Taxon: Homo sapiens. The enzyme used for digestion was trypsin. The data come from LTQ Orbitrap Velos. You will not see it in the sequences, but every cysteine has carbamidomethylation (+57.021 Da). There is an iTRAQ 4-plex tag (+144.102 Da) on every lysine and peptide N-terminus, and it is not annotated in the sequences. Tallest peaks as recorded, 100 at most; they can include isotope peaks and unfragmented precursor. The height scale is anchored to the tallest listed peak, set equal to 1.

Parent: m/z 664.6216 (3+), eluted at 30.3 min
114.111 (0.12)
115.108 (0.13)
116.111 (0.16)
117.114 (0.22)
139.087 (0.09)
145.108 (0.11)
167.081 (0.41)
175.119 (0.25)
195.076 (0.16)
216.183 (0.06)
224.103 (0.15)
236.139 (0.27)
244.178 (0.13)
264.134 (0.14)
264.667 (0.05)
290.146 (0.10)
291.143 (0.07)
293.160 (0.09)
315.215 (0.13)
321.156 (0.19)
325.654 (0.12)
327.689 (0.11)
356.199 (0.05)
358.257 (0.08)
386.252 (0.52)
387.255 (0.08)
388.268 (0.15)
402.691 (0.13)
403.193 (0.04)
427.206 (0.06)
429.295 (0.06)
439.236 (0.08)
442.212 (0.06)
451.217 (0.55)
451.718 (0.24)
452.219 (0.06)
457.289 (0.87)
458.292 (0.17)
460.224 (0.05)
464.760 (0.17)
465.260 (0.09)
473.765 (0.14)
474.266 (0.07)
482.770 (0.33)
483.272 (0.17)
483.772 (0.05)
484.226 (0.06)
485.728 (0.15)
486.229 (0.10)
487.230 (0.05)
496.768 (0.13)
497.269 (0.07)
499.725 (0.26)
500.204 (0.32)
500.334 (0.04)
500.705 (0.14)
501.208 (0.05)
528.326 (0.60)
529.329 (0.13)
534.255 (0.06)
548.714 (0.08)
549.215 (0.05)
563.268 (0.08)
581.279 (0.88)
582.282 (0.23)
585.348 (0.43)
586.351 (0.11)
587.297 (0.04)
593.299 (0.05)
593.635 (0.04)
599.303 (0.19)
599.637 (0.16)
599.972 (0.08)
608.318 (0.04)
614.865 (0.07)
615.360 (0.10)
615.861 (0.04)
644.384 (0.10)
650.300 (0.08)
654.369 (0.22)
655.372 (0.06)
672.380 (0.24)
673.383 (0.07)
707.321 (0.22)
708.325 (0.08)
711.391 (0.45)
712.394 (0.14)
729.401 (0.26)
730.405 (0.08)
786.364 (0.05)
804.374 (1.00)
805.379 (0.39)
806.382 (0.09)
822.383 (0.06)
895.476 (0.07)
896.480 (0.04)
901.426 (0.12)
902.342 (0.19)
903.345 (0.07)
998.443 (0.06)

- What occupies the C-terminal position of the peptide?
  R = arginine.

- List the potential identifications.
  {"VAAAAGSGPS(ph)PPGS(ph)PGHDR": 0.98}

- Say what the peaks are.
  114.111 -> reporter, 115.108 -> reporter, 116.111 -> reporter, 117.114 -> reporter, 145.108 -> tag ion, 175.119 -> y1, 216.183 -> a1, 244.178 -> b1, 290.146 -> y2, 291.143 -> y5++, 315.215 -> b2, 325.654 -> y6-H3PO4++, 358.257 -> a3, 386.252 -> b3, 387.255 -> b3 isotope, 402.691 -> y8-H3PO4++, 403.193 -> y8-H3PO4++ isotope, 427.206 -> y3, 429.295 -> a4, 451.217 -> y9-H3PO4++, 451.718 -> y9-H3PO4++ isotope, 452.219 -> y9-H3PO4++ 2nd isotope, 457.289 -> b4, 458.292 -> b4 isotope, 484.226 -> y4, 500.204 -> y9++, 500.334 -> a5, 500.705 -> y9++ isotope, 501.208 -> y9++ 2nd isotope, 528.326 -> b5, 529.329 -> b5 isotope, 563.268 -> y5-H2O, 581.279 -> y5, 582.282 -> y5 isotope, 585.348 -> b6, 586.351 -> b6 isotope, 644.384 -> a7, 650.300 -> y6-H3PO4, 654.369 -> b7-H2O, 655.372 -> b7-H2O isotope, 672.380 -> b7, 673.383 -> b7 isotope, 707.321 -> y7-H3PO4, 708.325 -> y7-H3PO4 isotope, 711.391 -> b8-H2O, 712.394 -> b8-H2O isotope, 729.401 -> b8, 730.405 -> b8 isotope, 804.374 -> y8-H3PO4, 805.379 -> y8-H3PO4 isotope, 806.382 -> y8-H3PO4 2nd isotope, 895.476 -> b10-H3PO4, 896.480 -> b10-H3PO4 isotope, 901.426 -> y9-H3PO4

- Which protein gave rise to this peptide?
  Phosphatidylinositol 4-kinase type 2-alpha (PI4K2A, Q9BTU6), residues 38 to 56.

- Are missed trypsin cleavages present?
  No missed cleavages.

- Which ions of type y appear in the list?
  y1, y2, y3, y4, y5 and y9.